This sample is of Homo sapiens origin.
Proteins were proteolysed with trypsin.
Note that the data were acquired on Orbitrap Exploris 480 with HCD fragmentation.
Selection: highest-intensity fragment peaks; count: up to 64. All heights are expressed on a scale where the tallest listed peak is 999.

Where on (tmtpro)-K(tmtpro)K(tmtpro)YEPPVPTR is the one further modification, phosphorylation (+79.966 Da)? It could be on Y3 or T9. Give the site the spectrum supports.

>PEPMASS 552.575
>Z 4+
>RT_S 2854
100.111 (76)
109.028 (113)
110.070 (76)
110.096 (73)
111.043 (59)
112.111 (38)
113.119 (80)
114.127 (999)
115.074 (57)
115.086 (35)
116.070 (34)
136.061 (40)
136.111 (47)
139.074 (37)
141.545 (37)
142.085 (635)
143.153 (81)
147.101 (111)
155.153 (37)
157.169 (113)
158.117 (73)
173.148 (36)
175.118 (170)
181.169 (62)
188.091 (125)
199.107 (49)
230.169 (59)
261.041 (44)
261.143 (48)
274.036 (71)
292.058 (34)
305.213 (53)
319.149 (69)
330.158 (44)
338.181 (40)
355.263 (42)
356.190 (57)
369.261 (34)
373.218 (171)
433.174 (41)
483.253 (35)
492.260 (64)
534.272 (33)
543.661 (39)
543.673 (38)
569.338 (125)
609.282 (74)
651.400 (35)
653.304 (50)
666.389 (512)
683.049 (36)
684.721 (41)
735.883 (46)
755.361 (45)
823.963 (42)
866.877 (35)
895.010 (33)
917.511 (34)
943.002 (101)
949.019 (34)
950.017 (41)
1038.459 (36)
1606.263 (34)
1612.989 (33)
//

Site: Y3. Peptide: (tmtpro)-K(tmtpro)K(tmtpro)Y(ph)EPPVPTR. Agreement with y_3 at 373.218, y_5 at 569.338 and y_6 at 666.389 is found for Y3 but not for T9.

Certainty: very strong
Assigned peaks: 666.389 is y_6; 373.218 is y_3; 175.118 is y_1; 569.338 is y_5; 356.190 is y_3-NH3; 305.213 is whole tag; 735.883 is y_9++; 1038.459 is y_8; 369.261 is b_1++